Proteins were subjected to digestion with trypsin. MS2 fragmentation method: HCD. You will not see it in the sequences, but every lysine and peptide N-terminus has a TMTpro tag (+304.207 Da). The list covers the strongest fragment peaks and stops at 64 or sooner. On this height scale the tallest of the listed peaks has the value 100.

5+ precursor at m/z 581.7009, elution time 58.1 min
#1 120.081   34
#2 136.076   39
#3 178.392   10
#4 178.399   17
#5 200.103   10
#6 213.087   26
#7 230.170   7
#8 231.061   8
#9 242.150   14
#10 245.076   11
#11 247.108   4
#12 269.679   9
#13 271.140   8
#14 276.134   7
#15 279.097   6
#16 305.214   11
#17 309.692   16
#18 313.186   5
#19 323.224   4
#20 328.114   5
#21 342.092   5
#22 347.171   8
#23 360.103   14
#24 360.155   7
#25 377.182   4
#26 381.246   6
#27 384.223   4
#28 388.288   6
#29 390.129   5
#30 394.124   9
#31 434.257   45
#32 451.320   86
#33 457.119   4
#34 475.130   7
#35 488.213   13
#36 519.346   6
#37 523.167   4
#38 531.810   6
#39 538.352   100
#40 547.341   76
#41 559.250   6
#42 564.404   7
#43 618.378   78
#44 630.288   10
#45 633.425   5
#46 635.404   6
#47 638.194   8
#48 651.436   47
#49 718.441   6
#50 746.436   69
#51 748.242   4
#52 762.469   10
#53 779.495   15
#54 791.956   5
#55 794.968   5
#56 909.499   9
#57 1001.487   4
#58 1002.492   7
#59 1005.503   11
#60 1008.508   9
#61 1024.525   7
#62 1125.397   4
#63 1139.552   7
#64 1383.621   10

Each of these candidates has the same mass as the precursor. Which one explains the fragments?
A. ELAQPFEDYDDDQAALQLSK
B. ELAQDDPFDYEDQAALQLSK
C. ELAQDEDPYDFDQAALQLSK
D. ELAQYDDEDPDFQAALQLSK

D, that is, ELAQYDDEDPDFQAALQLSK. Number of matched b and y ions: 9 for A, 9 for B, 9 for C and 13 for D.

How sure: 99%
Peaks accounted for: 120.081 = F immonium, 136.076 = Y immonium, 200.103 = AQ internal, 213.087 = DP internal, 231.061 = DD internal, 242.150 = LQ internal, 245.076 = DE internal, 269.679 = y2++, 271.140 = QAA internal, 276.134 = FQ internal, 279.097 = YD internal, 305.214 = whole tag, 313.186 = LAQ internal, 328.114 = DPD internal, 342.092 = DDE-H2O internal, 347.171 = FQA internal, 360.103 = DDE internal, 360.155 = PDF internal, 381.246 = y4-H2O++, 384.223 = QAAL internal, 394.124 = YDD internal, 434.257 = b1, 451.320 = y1, 475.130 = DDED internal, 488.213 = PDFQ internal, 519.346 = a2, 523.167 = YDDE internal, 538.352 = y2, 547.341 = b2, 559.250 = PDFQA internal, 618.378 = b3, 630.288 = PDFQAA internal, 633.425 = y3-H2O, 651.436 = y3, 718.441 = a4, 746.436 = b4, 762.469 = y4-NH3, 779.495 = y4, 909.499 = b5, 1024.525 = b6, 1139.552 = b7, 1383.621 = b9